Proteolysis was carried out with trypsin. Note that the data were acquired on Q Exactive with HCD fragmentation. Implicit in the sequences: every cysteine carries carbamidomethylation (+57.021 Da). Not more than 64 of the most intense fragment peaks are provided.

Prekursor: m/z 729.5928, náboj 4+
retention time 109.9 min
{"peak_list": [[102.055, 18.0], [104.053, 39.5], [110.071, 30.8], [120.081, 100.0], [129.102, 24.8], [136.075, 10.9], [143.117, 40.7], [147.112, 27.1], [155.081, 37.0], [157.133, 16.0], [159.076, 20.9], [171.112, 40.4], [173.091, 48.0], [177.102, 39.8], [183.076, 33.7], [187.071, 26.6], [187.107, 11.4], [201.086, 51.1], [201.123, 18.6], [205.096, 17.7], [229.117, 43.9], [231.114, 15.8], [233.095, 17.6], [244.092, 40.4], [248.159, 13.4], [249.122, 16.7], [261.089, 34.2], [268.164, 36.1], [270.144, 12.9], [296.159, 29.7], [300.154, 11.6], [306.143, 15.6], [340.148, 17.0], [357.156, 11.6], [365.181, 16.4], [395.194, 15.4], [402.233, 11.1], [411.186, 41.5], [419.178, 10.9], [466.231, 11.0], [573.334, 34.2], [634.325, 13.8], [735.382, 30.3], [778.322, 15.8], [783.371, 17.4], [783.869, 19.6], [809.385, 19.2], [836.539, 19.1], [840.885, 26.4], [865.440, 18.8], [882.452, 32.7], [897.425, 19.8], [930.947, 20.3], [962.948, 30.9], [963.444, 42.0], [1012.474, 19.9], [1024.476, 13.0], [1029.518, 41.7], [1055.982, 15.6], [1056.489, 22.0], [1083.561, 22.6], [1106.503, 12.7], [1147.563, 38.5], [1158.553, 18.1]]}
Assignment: EAIDAGFTSVMIDGSHHPIDENIAM(+15.99)TK (almost certain, 99%)
Mods: oxidation on M25; Elemental formula: C124H195N33O44S2; Precursor mass error: -1.9 ppm; Backbone bonds with an ion: 13 of 26; Neutral mass: 2914.342 Da; Stretches of unproven order: E1-A2, I3-F7, G14-H17, P18-I23
Identified fragments: 102.055 = a1 | 104.053 = immonium M | 110.071 = immonium H | 120.081 = immonium F | 129.102 = y1-H2O | 147.112 = y1 | 173.091 = a2 | 183.076 = b2-H2O | 201.086 = b2 | 244.092 = internal DAG | 248.159 = y2 | 296.159 = b3-H2O | 300.154 = internal AID | 306.143 = internal GFT | 395.194 = y3 | 402.233 = y4-CH4SO | 411.186 = b4-H2O | 419.178 = internal GSHH | 466.231 = y4 | 783.371 = y14 2+ | 783.869 = y14 2+ isotope | 840.885 = y15 2+ | 897.425 = y16 2+ | 930.947 = y17-CH4SO 2+ | 962.948 = y17 2+ | 963.444 = y17 2+ isotope | 1012.474 = y18 2+ | 1055.982 = y19 2+ | 1056.489 = y19 2+ isotope | 1083.561 = y10-CH4SO | 1106.503 = y20 2+ | 1147.563 = y10